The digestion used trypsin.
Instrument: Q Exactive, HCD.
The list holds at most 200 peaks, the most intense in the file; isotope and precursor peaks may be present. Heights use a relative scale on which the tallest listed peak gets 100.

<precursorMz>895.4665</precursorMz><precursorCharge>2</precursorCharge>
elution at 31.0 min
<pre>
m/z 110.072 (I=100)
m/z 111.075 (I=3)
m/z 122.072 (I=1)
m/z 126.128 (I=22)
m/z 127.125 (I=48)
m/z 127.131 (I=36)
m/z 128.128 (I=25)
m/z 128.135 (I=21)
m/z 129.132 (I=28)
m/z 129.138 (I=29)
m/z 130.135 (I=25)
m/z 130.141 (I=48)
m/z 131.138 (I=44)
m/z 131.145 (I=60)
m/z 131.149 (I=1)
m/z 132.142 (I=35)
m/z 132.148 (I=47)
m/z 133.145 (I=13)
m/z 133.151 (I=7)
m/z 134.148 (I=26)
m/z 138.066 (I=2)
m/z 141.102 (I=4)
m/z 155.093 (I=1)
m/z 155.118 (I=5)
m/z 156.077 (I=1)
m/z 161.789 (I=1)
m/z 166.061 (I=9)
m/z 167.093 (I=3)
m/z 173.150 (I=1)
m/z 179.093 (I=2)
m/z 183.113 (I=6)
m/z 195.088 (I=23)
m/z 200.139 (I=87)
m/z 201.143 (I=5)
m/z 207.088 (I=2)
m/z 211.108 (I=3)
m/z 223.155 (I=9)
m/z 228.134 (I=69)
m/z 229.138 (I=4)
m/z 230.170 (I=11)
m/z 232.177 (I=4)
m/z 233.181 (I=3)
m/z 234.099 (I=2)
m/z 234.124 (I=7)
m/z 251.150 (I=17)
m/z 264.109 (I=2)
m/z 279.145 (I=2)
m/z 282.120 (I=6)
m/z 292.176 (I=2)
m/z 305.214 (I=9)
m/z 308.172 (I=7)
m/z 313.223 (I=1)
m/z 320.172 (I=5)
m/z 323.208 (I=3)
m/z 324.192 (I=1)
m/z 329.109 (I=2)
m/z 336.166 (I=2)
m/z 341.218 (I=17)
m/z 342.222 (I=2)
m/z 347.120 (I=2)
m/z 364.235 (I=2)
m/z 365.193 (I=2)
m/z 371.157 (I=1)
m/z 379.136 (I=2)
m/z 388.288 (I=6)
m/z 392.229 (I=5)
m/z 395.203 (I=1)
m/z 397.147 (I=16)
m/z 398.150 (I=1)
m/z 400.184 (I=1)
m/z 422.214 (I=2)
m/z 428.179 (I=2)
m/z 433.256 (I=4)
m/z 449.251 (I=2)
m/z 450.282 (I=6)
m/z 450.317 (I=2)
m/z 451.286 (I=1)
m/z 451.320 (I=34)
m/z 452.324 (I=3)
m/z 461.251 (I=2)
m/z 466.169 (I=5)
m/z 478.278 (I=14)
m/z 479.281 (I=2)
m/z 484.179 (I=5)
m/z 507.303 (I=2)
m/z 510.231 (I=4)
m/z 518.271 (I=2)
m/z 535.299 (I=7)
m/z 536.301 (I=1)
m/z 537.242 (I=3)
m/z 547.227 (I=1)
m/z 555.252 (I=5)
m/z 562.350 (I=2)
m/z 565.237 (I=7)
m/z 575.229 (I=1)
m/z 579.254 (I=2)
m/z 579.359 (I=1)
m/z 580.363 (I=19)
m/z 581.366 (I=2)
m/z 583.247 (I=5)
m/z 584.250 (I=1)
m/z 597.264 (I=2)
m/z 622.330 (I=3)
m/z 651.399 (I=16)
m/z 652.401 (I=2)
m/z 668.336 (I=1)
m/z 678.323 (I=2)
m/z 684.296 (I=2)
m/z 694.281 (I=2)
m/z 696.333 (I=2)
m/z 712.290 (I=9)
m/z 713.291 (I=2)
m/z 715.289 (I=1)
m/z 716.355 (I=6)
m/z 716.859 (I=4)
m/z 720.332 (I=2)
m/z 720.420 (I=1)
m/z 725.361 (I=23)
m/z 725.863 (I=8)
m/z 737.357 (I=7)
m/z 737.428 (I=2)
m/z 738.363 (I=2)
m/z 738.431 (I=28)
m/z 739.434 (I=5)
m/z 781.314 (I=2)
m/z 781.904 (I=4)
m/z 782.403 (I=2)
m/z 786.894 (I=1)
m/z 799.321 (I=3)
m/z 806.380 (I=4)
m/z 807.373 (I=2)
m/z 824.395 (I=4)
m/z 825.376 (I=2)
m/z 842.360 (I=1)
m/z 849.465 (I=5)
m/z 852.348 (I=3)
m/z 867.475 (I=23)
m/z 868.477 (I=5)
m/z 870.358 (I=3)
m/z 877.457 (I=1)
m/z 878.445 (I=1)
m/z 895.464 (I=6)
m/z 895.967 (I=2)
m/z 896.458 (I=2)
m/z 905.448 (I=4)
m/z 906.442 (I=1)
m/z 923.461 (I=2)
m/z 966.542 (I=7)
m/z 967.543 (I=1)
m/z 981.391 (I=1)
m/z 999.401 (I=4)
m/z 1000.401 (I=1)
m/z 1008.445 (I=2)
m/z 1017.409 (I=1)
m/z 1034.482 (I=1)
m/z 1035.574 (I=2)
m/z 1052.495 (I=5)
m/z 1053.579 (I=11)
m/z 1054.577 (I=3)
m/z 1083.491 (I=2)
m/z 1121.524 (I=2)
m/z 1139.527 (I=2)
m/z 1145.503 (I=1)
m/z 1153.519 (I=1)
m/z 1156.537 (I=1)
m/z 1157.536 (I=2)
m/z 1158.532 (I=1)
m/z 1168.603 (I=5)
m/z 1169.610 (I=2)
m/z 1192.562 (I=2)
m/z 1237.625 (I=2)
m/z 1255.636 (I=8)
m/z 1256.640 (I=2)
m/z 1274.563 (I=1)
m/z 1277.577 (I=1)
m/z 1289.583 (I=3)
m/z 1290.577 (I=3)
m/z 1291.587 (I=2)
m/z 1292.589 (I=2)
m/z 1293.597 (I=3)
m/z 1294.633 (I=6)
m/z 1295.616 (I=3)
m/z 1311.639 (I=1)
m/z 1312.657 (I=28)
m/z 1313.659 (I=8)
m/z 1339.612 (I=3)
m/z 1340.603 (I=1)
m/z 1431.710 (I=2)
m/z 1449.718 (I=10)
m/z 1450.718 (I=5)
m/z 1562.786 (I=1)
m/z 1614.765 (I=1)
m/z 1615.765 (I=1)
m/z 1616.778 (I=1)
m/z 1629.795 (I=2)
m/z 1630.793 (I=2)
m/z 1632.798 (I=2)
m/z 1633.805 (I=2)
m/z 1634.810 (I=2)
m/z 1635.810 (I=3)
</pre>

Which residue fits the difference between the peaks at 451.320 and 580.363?
The step is 129.043; glutamate (E) has residue mass 129.043 and matches it.

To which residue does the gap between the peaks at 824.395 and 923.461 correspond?
The observed gap, 99.066, agrees with the residue mass of valine (V), 99.068.

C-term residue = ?
K = lysine.

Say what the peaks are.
[(451.320, "y(1) +K(+304.21)"), (580.363, "y(2) +E"), (651.399, "y(3) +A"), (738.431, "y(4) +S"), (867.475, "y(5) +E"), (966.542, "y(6) +V"), (1053.579, "y(7) +S"), (1168.603, "y(8) +D"), (1255.636, "y(9) +S"), (1312.657, "y(10) +G"), (1449.718, "y(11) +H"), (725.361, "y(11)^2+"), (1562.786, "y(12) +I"), (781.904, "y(12)^2+"), (228.134, "b(2) +NI"), (341.218, "b(3) +I"), (478.278, "b(4) +H"), (535.299, "b(5) +G"), (622.330, "b(6) +S"), (737.357, "b(7) +D"), (824.395, "b(8) +S"), (923.461, "b(9) +V"), (1052.495, "b(10) +E"), (1139.527, "b(11) +S"), (1339.612, "b(13) +AE"), (562.350, "y(2)-H2O"), (720.420, "y(4)-H2O"), (849.465, "y(5)-H2O"), (1035.574, "y(7)-H2O"), (1237.625, "y(9)-H2O"), (1294.633, "y(10)-H2O"), (1431.710, "y(11)-H2O"), (716.355, "y(11)-H2O^2+"), (211.108, "b(2)-NH3"), (323.208, "b(3)-H2O"), (324.192, "b(3)-NH3"), (461.251, "b(4)-NH3"), (518.271, "b(5)-NH3"), (720.332, "b(7)-NH3"), (806.380, "b(8)-H2O"), (905.448, "b(9)-H2O"), (1034.482, "b(10)-H2O"), (1121.524, "b(11)-H2O"), (1192.562, "b(12)-H2O"), (200.139, "a(2)"), (313.223, "a(3)"), (450.282, "a(4)"), (507.303, "a(5)"), (895.464, "precursor^2+"), (167.093, "int HG-CO"), (195.088, "int HG"), (223.155, "int IH-CO"), (251.150, "int IH"), (264.109, "int HGS-H2O"), (282.120, "int HGS"), (308.172, "int IHG"), (347.120, "int GSDS"), (364.235, "int IIH"), (395.203, "int IHGS"), (397.147, "int HGSD"), (110.072, "imm. H"), (305.214, "cleaved tag"), (126.128, "reporter"), (127.125, "reporter"), (127.131, "reporter"), (128.128, "reporter"), (128.135, "reporter"), (129.132, "reporter"), (129.138, "reporter"), (130.135, "reporter"), (130.141, "reporter"), (131.138, "reporter"), (131.145, "reporter"), (131.149, "reporter"), (132.142, "reporter"), (132.148, "reporter"), (133.145, "reporter"), (133.151, "reporter"), (134.148, "reporter"), (111.075, "imm. H M+1"), (201.143, "a(2) M+1"), (229.138, "b(2) M+1"), (342.222, "b(3) M+1"), (398.150, "int HGSD M+1"), (451.286, "a(4) M+1"), (452.324, "y(1) M+1"), (479.281, "b(4) M+1"), (536.301, "b(5) M+1"), (581.366, "y(2) M+1"), (652.401, "y(3) M+1"), (716.859, "y(11)-H2O^2+ M+1"), (725.863, "y(11)^2+ M+1"), (738.363, "b(7) M+1"), (739.434, "y(4) M+1"), (782.403, "y(12)^2+ M+1"), (868.477, "y(5) M+1"), (895.967, "precursor^2+ M+1"), (967.543, "y(6) M+1"), (1054.577, "y(7) M+1"), (1169.610, "y(8) M+1"), (1256.640, "y(9) M+1"), (1313.659, "y(10) M+1"), (1450.718, "y(11) M+1")]

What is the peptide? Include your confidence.
NIIHGSDSVESAEK(+304.21)
How sure: very high
Runners-up: -

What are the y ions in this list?
y1, y2, y3, y4, y5, y6, y7, y8, y9, y10, y11 and y12.

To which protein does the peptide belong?
Nucleoside diphosphate kinase A (NME1, P15531), residues 115 to 128.